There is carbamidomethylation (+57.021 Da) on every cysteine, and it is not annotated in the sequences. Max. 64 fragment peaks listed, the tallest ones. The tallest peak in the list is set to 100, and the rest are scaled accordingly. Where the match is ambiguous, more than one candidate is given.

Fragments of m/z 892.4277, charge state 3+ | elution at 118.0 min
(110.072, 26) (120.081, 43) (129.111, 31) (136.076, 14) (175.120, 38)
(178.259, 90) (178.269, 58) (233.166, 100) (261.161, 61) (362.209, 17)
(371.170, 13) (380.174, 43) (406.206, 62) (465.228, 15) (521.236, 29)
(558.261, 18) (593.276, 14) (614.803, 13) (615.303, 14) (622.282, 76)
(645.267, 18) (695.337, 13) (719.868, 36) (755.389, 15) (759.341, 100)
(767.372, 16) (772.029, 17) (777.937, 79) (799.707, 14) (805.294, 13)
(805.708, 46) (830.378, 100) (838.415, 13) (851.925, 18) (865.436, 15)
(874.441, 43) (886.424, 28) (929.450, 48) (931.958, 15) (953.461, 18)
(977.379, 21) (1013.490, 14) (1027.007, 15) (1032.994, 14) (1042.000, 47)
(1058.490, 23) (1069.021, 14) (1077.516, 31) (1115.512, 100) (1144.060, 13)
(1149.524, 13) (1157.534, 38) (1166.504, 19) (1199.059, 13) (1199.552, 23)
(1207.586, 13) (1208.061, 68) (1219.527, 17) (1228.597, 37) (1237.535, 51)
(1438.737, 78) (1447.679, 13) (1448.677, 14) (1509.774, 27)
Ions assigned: 175.120 -> y1 | 406.206 -> y4 | 521.236 -> y5 | 622.282 -> y6 | 759.341 -> y7 | 380.174 -> y7^2 | 830.378 -> y8 | 929.450 -> y9 | 465.228 -> y9^2 | 1058.490 -> y10 | 1115.512 -> y11 | 558.261 -> y11^2 | 1228.597 -> y12 | 614.803 -> y12^2 | 1438.737 -> y14 | 719.868 -> y14^2 | 1509.774 -> y15 | 755.389 -> y15^2 | 874.441 -> y17^2 | 931.958 -> y18^2 | 1013.490 -> y19^2 | 1042.000 -> y20^2 | 1077.516 -> y21^2 | 1157.534 -> y22^2 | 772.029 -> y22^3 | 1208.061 -> y23^2 | 805.708 -> y23^3 | 261.161 -> b2 | 362.209 -> b3 | 593.276 -> b5 | 1166.504 -> b10 | 1237.535 -> b11 | 1447.679 -> b13 | 371.170 -> y7-18^2 | 865.436 -> y17-18^2 | 1032.994 -> y20-18^2 | 1199.059 -> y23-18^2 | 1199.552 -> y23-17^2 | 1219.527 -> b11-18 | 1069.021 -> b20-18^2 | 233.166 -> a2 | 886.424 -> parent-18^3 | 110.072 -> immonium H | 120.081 -> immonium F | 136.076 -> immonium Y | 615.303 -> y12^2+i | 1448.677 -> b13+i
Peptide matches: {"FLTCAGYDHTAPLLGEVAHTDSSGR": 0.99}
Formula: C115H175N33O39S
Theoretical neutral mass: 2674.2446 Da
Precursor mass error: +6.2 ppm
Share of listed intensity explained: 79%
Backbone bonds with an ion: 19 of 24
Protein match: Maltokinase (RHE_PF00276, Q2JZ20)
Observed mass: 2674.261 Da
Residues the ladder does not order: F1-L2, H9-T10, P12-L13, S22-G24

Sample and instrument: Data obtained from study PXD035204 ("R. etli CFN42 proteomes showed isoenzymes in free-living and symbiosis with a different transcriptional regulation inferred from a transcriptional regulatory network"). Sample origin: Rhizobium etli CFN 42. Sample details: strain: CFN42; material: bacteroids from root nodules; setting: symbiosis with Phaseolus vulgaris; time: 18 days post-inoculation. Digestion protease: trypsin. Fragmentation was carried out by HCD, with LTQ as the instrument.